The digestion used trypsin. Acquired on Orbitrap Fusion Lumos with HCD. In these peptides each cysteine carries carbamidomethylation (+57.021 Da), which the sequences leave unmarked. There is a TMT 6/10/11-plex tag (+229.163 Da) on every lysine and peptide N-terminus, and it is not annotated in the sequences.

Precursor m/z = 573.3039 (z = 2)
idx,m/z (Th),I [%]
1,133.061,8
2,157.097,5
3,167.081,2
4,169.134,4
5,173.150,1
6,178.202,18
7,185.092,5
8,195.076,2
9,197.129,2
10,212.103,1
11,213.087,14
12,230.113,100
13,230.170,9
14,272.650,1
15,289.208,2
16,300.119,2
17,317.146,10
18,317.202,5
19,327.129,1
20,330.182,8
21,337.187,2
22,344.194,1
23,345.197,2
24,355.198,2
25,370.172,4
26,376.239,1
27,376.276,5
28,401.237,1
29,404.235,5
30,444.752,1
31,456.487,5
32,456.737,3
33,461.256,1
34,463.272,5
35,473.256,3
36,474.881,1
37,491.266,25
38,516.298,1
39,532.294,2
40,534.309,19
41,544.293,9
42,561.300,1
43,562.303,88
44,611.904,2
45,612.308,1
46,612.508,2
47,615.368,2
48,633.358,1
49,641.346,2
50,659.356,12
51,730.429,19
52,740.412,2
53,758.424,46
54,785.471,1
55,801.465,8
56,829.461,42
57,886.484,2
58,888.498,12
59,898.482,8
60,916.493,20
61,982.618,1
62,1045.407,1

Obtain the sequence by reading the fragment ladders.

A neutral mass of 1144.593 Da follows from the precursor at m/z 573.3039 with charge 2+.

y ions, from the C-terminus, starting at water plus a proton (19.018):
y1 133.061: +114.043 = N
y2 230.113: +97.052 = P
y3 317.146: +87.033 = S
Last y ion to whole peptide (MH+): 828.45 = a gap, left open

With a proton (1.007) as the starting point, the b ladder from the N-terminus reads:
b1 317.202: +316.195 = S with the terminal +229.16
b2 404.235: +87.033 = S
b3 491.266: +87.031 = S
b4 562.303: +71.037 = A
b5 659.356: +97.053 = P
b6 758.424: +99.068 = V
b7 829.461: +71.037 = A
b8 916.493: +87.032 = S
Remainder from the last b ion to MH+ minus water: 211.10 = a mass that would fit N + P

For the matched peptide, SSSAPVASPN, the calculated mass is 1144.593 Da.

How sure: confident
Annotation: 133.061: y1 | 157.097: internal-SP-CO | 167.081: internal-SP-H2O | 169.134: internal-PV-CO | 185.092: internal-SP | 197.129: internal-PV | 212.103: y2-H2O | 213.087: y2-NH3 | 230.113: y2 | 230.170: intact tag | 289.208: a1 | 300.119: y3-NH3 | 317.146: y3 | 317.202: b1 | 355.198: internal-SAPV | 370.172: y4-H2O | 376.239: a2 | 404.235: b2 | 463.272: a3 | 473.256: b3-H2O | 491.266: b3 | 534.309: a4 | 544.293: b4-H2O | 562.303: b4 | 641.346: b5-H2O | 659.356: b5 | 730.429: a6 | 740.412: b6-H2O | 758.424: b6 | 801.465: a7 | 829.461: b7 | 888.498: a8 | 898.482: b8-H2O | 916.493: b8